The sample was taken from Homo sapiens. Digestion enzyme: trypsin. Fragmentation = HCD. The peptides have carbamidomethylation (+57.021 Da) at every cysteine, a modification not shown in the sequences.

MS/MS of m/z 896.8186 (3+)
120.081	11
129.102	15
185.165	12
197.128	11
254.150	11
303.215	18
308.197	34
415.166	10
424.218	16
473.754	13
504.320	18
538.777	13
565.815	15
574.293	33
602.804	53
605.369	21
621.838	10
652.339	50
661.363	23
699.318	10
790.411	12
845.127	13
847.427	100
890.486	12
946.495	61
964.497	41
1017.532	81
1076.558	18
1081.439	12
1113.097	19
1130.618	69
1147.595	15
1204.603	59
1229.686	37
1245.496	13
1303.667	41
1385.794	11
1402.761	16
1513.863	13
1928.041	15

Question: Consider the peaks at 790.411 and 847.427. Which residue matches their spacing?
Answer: Delta = 57.016; match: glycine (G) (residue mass 57.021).

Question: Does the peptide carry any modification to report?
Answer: Yes, the following: carbamylation on the N-terminus.

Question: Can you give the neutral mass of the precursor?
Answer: 2687.434 Da, which is the difference m/z − 1.00728 multiplied by 3.

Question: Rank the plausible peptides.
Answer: (carb)-LPPLPVTPGMEGAGVVIAVGEGVSDRK, secure, 99%

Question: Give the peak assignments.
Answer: a1 at 129.102, internal-PV at 197.128, b2 at 254.150, y2 at 303.215, internal-PPL at 308.197, internal-PGME at 415.166, y8^2 at 424.218, y9^2 at 473.754, internal-PPLPV at 504.320, y11^2 at 565.815, internal-PPLPVT at 605.369, y6 at 661.363, y7 at 790.411, y8 at 847.427, y9 at 946.495, y20^2 at 964.497, y10 at 1017.532, y23^2 at 1113.097, y11 at 1130.618, y12 at 1229.686, b13 at 1303.667, y14 at 1385.794

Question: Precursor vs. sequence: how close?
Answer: Expected m/z 896.8178; deviation +0.9 ppm.

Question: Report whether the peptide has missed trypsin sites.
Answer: n = 1; after R26.